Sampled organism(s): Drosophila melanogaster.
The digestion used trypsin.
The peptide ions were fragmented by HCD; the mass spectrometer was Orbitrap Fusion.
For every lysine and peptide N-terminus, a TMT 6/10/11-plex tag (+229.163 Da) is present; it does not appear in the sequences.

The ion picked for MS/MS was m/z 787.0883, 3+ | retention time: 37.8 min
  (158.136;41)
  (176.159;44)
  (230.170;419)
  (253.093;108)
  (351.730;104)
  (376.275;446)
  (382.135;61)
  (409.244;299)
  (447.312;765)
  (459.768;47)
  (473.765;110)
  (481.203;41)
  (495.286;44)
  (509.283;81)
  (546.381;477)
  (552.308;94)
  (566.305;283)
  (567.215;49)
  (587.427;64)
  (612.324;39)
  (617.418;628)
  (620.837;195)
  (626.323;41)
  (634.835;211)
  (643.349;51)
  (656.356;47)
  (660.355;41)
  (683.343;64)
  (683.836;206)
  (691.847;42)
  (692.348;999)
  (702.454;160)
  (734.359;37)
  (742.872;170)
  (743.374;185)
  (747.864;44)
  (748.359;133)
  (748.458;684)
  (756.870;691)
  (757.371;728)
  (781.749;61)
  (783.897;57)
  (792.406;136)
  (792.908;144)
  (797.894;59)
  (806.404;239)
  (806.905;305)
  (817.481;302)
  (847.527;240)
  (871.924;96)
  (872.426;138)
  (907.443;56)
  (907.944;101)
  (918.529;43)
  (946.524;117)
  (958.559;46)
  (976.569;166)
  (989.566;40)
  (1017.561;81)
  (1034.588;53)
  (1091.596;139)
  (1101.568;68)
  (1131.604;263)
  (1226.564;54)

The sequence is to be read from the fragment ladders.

For precursor m/z 787.0883 and charge 3+: neutral mass 2358.243 Da.

The y series is read from the C-terminus and starts from water plus a proton (19.018):
y1 376.275: +357.257 = K(+229.16)
y2 447.312: +71.037 = A
y3 546.381: +99.069 = V
y4 617.418: +71.037 = A
y5 748.458: +131.040 = M
y6 847.527: +99.069 = V
y7 976.569: +129.042 = E
y8 1091.596: +115.027 = D
From the last y ion to the intact peptide (MH+): 1267.65 = a gap of unknown composition

The b series is read from the N-terminus and starts from a proton (1.007):
b1 587.427: +586.420 = K(+229.16) with the terminal +229.16
b2 702.454: +115.027 = D
b3 817.481: +115.027 = D
b4 946.524: +129.043 = E
b5 1017.561: +71.037 = A
b6 1131.604: +114.043 = N

Across the two ladders, b 1131.604 to the complement of y 1091.596: 137.06 = H

This spectrum was matched to KDDEANHDEVMAVAK, which has a computed mass of 2358.246 Da.

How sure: near certain, 99%
Explained peaks: {"tag ion": 230.170, "int HD": 253.093, "b2^2+": 351.730, "y1": 376.275, "int HDE": 382.135, "b3^2+": 409.244, "y2": 447.312, "b4^2+": 473.765, "int HDEV": 481.203, "b5^2+": 509.283, "y3": 546.381, "b6^2+": 566.305, "b1": 587.427, "y4": 617.418, "b7-NH3^2+": 626.323, "b7^2+": 634.835, "b8-H2O^2+": 683.343, "b8-NH3^2+": 683.836, "b8^2+": 692.348, "b2": 702.454, "b9-H2O^2+": 747.864, "b9-NH3^2+": 748.359, "y5": 748.458, "b9^2+": 756.870, "b9^2+ M+1": 757.371, "b10-NH3^2+": 797.894, "b10^2+": 806.404, "b10^2+ M+1": 806.905, "b3": 817.481, "y6": 847.527, "b11^2+": 871.924, "b11^2+ M+1": 872.426, "b12^2+": 907.443, "b12^2+ M+1": 907.944, "a4": 918.529, "b4": 946.524, "y7-H2O": 958.559, "y7": 976.569, "a5": 989.566, "b5": 1017.561, "y8": 1091.596, "b6": 1131.604}